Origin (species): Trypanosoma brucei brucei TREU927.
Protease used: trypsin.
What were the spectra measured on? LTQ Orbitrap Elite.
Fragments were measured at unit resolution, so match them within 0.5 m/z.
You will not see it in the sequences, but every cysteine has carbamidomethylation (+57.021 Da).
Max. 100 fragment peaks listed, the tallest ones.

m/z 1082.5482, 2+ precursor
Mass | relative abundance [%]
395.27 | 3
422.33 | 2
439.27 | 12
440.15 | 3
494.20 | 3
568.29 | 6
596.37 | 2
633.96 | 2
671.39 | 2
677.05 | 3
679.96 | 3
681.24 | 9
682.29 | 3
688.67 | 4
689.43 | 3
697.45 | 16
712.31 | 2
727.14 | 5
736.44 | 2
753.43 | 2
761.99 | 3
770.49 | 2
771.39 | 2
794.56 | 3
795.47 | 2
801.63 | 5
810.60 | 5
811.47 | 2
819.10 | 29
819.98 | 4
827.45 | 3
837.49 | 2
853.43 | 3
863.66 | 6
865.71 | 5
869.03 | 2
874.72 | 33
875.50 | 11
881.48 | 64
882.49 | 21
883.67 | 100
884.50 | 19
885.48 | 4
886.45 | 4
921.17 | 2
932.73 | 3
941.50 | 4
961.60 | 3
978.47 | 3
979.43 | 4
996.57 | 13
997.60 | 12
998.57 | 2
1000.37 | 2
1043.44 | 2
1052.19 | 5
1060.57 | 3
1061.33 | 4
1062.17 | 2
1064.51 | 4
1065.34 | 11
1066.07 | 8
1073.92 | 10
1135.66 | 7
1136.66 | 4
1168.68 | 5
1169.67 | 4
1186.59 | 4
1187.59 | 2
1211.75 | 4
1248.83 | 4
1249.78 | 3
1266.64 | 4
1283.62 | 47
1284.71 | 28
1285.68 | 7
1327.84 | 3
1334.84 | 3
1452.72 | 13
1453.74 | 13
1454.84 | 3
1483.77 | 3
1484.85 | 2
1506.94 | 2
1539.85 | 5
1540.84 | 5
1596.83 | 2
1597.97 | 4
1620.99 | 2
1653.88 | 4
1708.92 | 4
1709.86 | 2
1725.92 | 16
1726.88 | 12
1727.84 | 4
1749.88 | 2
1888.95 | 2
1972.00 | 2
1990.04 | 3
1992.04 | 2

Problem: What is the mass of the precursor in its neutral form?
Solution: It is 2163.082 Da, since (m/z − 1.00728) × 2 gives that value.

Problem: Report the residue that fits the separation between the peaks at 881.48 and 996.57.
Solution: The difference is 115.09, which corresponds to aspartate (D), residue mass 115.03.

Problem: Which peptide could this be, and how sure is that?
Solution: AVLDENEQLRDSLLEYTR
Confidence in the match: 0.99
Next best: n/a

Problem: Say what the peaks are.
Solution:
  439.27 y3
  568.29 y4
  681.24 y5
  794.56 y6
  881.48 y7
  996.57 y8
  697.45 y11++
  761.99 y12++
  819.10 y13++
  883.67 y14++
  771.39 b7
  1168.68 b10
  1283.62 b11
  1483.77 b13
  1596.83 b14
  1725.92 b15
  1888.95 b16
  1990.04 b17
  978.47 y8-H2O
  979.43 y8-NH3
  1135.66 y9-NH3
  874.72 y14-H2O++
  753.43 b7-H2O
  1266.64 b11-NH3
  1708.92 b15-NH3
  1972.00 b17-H2O
  440.15 y3 isotope
  682.29 y5 isotope
  1136.66 y9-NH3 isotope
  1169.67 b10 isotope
  1284.71 b11 isotope
  1484.85 b13 isotope
  1709.86 b15-NH3 isotope
  1726.88 b15 isotope

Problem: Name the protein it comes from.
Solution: C2 domain-containing protein (Tb04.29M18.770, Q583I5), residues 421 to 438.